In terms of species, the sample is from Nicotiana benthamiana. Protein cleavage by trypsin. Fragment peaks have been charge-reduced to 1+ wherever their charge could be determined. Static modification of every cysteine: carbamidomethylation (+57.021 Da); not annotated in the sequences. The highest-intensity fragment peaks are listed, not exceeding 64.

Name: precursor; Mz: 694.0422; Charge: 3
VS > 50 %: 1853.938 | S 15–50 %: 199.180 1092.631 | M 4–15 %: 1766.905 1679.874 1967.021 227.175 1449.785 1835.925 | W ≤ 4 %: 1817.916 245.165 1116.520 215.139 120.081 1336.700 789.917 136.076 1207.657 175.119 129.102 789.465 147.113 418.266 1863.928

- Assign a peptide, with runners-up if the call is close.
  * LISSTELEDFRPLIQYR (very strong, 99%)

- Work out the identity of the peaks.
  - y1, 175.12
- y6, 789.47
- y8, 1092.63
- y9, 1207.66
- y10, 1336.70
- y11, 1449.79
- y12^2, 789.92
- y13, 1679.87
- y14, 1766.91
- y15, 1853.94
- y16, 1967.02
- b2, 227.18
- y15-18, 1835.93
- a2, 199.18
- F immonium, 120.08
- Y immonium, 136.08

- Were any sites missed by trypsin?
  None present.

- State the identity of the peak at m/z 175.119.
  You are looking at y1 at m/z 175.119, which corresponds to the last residue (R), charge 1+.

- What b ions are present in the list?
  b2.